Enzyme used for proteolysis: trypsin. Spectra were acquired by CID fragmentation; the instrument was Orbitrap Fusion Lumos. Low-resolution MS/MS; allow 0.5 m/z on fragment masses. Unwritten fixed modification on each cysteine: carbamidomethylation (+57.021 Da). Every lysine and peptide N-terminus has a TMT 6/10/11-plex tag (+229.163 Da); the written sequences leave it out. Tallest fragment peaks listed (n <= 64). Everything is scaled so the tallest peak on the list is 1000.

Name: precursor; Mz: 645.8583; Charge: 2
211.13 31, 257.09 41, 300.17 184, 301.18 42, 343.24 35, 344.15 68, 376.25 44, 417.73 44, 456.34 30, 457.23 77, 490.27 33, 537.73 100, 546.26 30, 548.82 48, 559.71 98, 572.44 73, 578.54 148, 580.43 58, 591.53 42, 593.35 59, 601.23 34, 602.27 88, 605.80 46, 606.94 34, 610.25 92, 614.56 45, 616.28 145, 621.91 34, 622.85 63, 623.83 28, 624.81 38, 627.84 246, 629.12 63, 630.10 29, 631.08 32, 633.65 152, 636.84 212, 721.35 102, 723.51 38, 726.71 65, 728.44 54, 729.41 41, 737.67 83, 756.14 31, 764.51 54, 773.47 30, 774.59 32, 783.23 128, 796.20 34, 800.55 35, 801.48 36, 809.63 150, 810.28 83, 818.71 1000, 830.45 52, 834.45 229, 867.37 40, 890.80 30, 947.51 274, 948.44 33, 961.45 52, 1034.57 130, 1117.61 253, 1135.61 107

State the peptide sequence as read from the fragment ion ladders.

Precursor m/z 645.8583 at 2+ works out to 1289.702 Da neutral mass.

Series: y; read from: C-terminus; start: water plus a proton (19.018):
y2 257.09: +238.07 = a gap consistent with H + T
y3 344.15: +87.06 = S
y4 457.23: +113.08 = L/I
y? 801.48: +344.25 = a gap (residues unknown)
The whole peptide (MH+) lies 489.23 above the last y ion, matching a gap consistent with E + M, or F + L/I, or L/I + M(+15.99), or P + Y, after taking off the terminal +229.16

In the b series, reading runs from the N-terminus and begins at a proton (1.007):
b1 343.24: +342.23 = L/I with the terminal +229.16
b2 490.27: +147.03 = F
b4 721.35: +231.08 = a gap consistent with A + C(+57.02)
b5 834.45: +113.10 = L/I
b6 947.51: +113.06 = L/I
b7 1034.57: +87.06 = S
b8 1135.61: +101.04 = T
Gap from the last b ion to MH+ - H2O: 137.09 = H

Reading, N- to C-terminus: LF<gap 231.08>LLSTH (unresolved stretches are given as masses). Each L may be isoleucine.

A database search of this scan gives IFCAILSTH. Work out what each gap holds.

231.08: C(cam)A, 231.068 by calculation
Whole peptide: calculated 1289.700 Da, measured 1289.702.

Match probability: 0.99
Fragment annotation: y2 257.09, b1 343.24, y3 344.15, y4 457.23, b2 490.27, precursor-18^2 636.84, b4 721.35, y7 801.48, b5 834.45, b6 947.51, b7 1034.57, b8-18 1117.61, b8 1135.61